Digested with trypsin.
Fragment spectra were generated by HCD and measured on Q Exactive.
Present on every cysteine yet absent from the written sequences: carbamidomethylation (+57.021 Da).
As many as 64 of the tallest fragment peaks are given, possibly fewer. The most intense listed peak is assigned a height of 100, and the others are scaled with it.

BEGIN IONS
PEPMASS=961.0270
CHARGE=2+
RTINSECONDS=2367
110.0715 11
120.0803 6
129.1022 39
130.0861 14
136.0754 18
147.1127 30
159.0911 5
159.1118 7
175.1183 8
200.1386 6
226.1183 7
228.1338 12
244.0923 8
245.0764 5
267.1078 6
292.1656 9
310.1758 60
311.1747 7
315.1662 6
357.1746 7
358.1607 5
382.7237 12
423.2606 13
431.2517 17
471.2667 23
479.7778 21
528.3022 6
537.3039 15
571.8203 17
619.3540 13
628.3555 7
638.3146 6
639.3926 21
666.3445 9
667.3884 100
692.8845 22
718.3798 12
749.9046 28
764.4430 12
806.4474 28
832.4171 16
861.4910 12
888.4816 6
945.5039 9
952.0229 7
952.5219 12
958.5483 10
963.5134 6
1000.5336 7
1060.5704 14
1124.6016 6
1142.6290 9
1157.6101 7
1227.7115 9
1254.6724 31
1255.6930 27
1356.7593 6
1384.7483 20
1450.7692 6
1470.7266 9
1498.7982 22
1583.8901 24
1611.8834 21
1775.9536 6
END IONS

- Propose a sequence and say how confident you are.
  SVQRPVPPPPSLENIYK
ID confidence: 99%

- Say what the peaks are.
  129.1022 y1-H2O | 130.0861 y1-NH3 | 136.0754 imm Y | 147.1127 y1 | 159.1118 a2 | 200.1386 internal VQ-CO | 228.1338 internal VQ | 244.0923 internal EN | 292.1656 y2-H2O | 310.1758 y2 | 315.1662 b3 | 357.1746 internal LEN | 423.2606 y3 | 431.2517 b8 2+ | 471.2667 b4 | 479.7778 b9 2+ | 528.3022 b10 2+ | 537.3039 y4 | 571.8203 b11 2+ | 619.3540 b12-H2O 2+ | 628.3555 b12 2+ | 638.3146 internal PPSLEN | 639.3926 a6 | 666.3445 y5 | 667.3884 b6 | 692.8845 b13 2+ | 749.9046 b14 2+ | 764.4430 b7 | 806.4474 b15 2+ | 861.4910 b8 | 945.5039 y8-H2O | 952.0229 precursor-H2O 2+ | 952.5219 precursor-NH3 2+ | 958.5483 b9 | 963.5134 y8 | 1060.5704 y9 | 1142.6290 b11 | 1157.6101 y10 | 1254.6724 y11 | 1356.7593 a13 | 1384.7483 b13 | 1498.7982 b14 | 1583.8901 a15 | 1611.8834 b15

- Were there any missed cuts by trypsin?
  There are none.

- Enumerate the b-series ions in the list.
  b3, b4, b6, b7, b8, b9, b10, b11, b12, b13, b14 and b15.

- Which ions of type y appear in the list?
  y1, y2, y3, y4, y5, y8, y9, y10 and y11.

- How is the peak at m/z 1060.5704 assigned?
  The ion y9 accounts for m/z 1060.5704: the last 9 residues (PPSLENIYK), charge 1+.